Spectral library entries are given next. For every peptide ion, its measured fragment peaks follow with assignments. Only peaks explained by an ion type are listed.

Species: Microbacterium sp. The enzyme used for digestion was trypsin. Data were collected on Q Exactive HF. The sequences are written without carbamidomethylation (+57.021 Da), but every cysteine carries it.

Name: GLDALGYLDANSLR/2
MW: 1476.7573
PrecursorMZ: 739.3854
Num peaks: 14
136.076 19 imm. Y
143.118 37 a2
171.113 37 b2
175.120 22 y1
187.072 6 int. DA
201.124 7 int. SL
286.140 60 b3
329.180 9 a4
357.177 34 b4
560.318 28 y5
675.342 27 y6
788.428 35 y7
1008.515 100 y9
1121.599 24 y10
Reliability: near certain, 99%